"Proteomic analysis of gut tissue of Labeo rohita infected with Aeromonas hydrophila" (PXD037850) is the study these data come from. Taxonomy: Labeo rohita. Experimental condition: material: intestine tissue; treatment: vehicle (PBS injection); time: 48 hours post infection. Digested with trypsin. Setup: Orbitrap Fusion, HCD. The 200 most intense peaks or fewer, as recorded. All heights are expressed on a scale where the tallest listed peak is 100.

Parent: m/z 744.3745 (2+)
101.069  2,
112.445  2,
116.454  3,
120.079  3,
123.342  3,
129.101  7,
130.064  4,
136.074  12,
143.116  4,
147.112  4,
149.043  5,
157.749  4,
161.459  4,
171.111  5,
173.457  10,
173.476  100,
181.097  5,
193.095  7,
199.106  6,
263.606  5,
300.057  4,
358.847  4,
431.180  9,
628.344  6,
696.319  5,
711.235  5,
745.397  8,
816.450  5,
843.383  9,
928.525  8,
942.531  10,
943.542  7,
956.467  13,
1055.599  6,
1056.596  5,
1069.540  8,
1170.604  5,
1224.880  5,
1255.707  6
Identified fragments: Imm-F 120.08, y(1)-H2O 129.10, Imm-Y 136.07, y(1) 147.11, a(2) 193.10, y(4)-NH3 431.18, y(6) 696.32, y(7) 843.38, y(8) 956.47, y(9) 1069.54, y(10) 1170.60
Best hit: GYPTLLFFTDGEK
Chance of being right: 0.99
Calculated mass: 1486.7344 Da | Precursor mass error: +0.0 ppm | Backbone bonds with an ion: 6 of 12 | From protein: protein disulfide-isomerase (ROHU_017679, A0A498NBH4) | Precursor neutral mass: 1486.734 Da | Order not fixed by the main ion series: G1-P3, F8-E12